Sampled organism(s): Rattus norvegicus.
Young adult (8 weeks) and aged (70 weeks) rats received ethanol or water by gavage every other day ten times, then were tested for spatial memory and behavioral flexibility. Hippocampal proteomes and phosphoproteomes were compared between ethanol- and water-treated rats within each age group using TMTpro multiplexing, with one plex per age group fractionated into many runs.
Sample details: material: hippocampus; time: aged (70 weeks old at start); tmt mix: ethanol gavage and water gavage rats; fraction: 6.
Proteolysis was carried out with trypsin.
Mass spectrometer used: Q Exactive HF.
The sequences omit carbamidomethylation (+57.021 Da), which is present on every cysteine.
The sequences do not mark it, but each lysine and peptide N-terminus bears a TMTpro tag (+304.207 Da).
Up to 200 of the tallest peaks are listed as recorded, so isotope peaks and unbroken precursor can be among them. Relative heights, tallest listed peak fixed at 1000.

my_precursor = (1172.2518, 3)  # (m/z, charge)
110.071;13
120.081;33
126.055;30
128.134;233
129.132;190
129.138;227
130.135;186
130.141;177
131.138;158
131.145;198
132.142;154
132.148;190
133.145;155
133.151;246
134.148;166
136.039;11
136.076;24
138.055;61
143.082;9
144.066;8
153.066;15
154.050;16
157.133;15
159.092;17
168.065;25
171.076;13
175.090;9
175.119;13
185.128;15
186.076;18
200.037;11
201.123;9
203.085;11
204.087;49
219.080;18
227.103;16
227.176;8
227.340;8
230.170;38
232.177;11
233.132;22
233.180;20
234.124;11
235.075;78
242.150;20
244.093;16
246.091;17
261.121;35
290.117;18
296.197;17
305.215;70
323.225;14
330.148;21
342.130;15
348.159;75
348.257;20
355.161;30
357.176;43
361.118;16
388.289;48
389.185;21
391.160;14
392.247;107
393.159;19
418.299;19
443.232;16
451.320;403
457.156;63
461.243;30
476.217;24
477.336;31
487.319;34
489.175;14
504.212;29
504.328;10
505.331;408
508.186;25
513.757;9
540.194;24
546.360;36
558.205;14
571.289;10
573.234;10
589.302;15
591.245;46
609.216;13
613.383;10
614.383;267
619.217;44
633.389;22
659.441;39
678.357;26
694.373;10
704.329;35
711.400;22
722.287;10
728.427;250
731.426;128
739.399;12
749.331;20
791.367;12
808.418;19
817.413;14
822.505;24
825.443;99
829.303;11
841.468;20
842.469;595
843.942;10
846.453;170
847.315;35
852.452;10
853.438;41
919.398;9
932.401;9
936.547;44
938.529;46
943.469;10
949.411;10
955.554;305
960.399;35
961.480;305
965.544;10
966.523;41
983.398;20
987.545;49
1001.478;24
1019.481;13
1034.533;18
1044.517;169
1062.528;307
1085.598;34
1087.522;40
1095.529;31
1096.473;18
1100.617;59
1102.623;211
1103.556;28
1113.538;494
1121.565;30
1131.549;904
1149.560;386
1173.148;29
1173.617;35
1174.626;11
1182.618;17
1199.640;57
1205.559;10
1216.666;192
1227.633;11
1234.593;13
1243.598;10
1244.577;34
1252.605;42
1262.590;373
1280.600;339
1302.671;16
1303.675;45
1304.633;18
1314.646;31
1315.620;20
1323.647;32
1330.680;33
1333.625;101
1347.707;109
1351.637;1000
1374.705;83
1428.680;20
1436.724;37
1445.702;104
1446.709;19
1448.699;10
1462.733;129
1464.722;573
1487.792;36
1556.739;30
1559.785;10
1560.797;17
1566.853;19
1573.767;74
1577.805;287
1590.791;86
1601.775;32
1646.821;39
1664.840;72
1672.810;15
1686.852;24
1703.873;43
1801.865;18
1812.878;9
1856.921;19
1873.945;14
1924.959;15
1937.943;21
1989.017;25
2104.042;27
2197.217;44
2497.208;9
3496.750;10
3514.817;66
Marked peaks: [(451.320, "y1"), (614.383, "y2"), (728.427, "y3"), (842.469, "y4"), (955.554, "y5"), (1102.623, "y6"), (1216.666, "y7"), (1347.707, "y8"), (1462.733, "y9"), (1590.791, "y10"), (1703.873, "y11"), (1937.943, "y13"), (392.247, "b1"), (505.331, "b2"), (731.426, "b4"), (846.453, "b5"), (961.480, "b6"), (1062.528, "b7"), (1149.560, "b8"), (1280.600, "b9"), (1351.637, "b10"), (1464.722, "b11"), (1577.805, "b12"), (1664.840, "b13"), (1924.959, "b15"), (711.400, "y3-NH3"), (825.443, "y4-NH3"), (938.529, "y5-NH3"), (1085.598, "y6-NH3"), (1199.640, "y7-NH3"), (1330.680, "y8-NH3"), (1445.702, "y9-NH3"), (1573.767, "y10-NH3"), (1686.852, "y11-NH3"), (1873.945, "y13-CH4SO"), (487.319, "b2-H2O"), (943.469, "b6-H2O"), (1044.517, "b7-H2O"), (1131.549, "b8-H2O"), (1262.590, "b9-H2O"), (1333.625, "b10-H2O"), (1559.785, "b12-H2O"), (1646.821, "b13-H2O"), (1989.017, "b16-CH4SO"), (2104.042, "b17-CH4SO"), (477.336, "a2"), (1034.533, "a7"), (1121.565, "a8"), (1252.605, "a9"), (1323.647, "a10"), (1436.724, "a11"), (157.133, "int(AI-CO)"), (175.090, "int(MA-CO)"), (185.128, "int(AI)"), (201.123, "int(LS)"), (203.085, "int(MA)"), (219.080, "int(SM)"), (227.103, "int(PE)"), (227.176, "int(IL)"), (235.075, "int(SM(+15.99))"), (242.150, "int(LQ)"), (244.093, "int(QD)"), (246.091, "int(MN)"), (290.117, "int(SMA)"), (330.148, "int(LSM(+15.99)-H2O)"), (342.130, "int(PED)"), (348.159, "int(LSM(+15.99))"), (357.176, "int(LQD)"), (361.118, "int(DMN)"), (389.185, "int(M(+15.99)LQ)"), (393.159, "int(MNF)"), (457.156, "int(PEDD)"), (461.243, "int(ILSM(+15.99))"), (476.217, "int(SM(+15.99)LQ)"), (489.175, "int(QDMN)"), (504.212, "int(M(+15.99)LQD)"), (508.186, "int(DMNF)"), (558.205, "int(PEDDT)"), (120.081, "F immonium"), (136.076, "Y immonium"), (305.215, "tag ion"), (128.134, "reporter ion"), (129.132, "reporter ion"), (129.138, "reporter ion"), (130.135, "reporter ion"), (130.141, "reporter ion"), (131.138, "reporter ion"), (131.145, "reporter ion"), (132.142, "reporter ion"), (132.148, "reporter ion"), (133.145, "reporter ion"), (133.151, "reporter ion"), (134.148, "reporter ion"), (1446.709, "y9-NH3 isotope"), (1560.797, "b12-H2O isotope")]
Sequences that fit: {"SLPEDDTSMAILSM(+15.99)LQDMNFINNYK": 0.99}
PTMs: oxidation on M14
Error: +0.3 ppm
Explained intensity: 81%
Organism: Rattus norvegicus
Measured neutral mass: 3513.734 Da